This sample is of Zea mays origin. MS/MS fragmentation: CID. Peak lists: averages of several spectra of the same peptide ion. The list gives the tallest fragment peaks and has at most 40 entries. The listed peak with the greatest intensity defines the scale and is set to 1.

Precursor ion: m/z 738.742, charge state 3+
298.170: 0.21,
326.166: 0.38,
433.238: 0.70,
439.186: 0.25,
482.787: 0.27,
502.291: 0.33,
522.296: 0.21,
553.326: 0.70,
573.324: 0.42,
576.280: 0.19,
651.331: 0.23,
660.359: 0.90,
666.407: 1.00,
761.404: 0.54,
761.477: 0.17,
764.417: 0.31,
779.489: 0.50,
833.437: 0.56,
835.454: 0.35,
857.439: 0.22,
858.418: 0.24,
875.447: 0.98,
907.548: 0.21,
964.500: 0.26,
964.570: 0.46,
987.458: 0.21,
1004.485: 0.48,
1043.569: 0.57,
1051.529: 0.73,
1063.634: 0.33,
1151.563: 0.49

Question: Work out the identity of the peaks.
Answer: y4 (502.291), y5 (573.324), y6 (660.359), y7 (761.404), y8 (875.447), y9 (1004.485), y10++ (576.280), b6 (553.326), b7 (666.407), b8 (779.489), b9 (907.548), b10 (964.570), b11 (1063.634), y8-H2O (857.439), y8-NH3 (858.418), y9-NH3 (987.458), b8-H2O (761.477)

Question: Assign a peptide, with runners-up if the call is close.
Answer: PATLGLLLQGVFENTSAEVVR
Probability: 0.99
Competing matches: -

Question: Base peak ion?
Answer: Ion: b7. m/z: 666.407. Corresponds to the first 7 residues (PATLGLL), charge 1+.

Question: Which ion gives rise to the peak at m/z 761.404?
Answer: Peak at m/z 761.404, assigned y7: the last 7 residues (TSAEVVR), charge 1+.

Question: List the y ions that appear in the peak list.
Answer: y4, y5, y6, y7, y8, y9 and y10.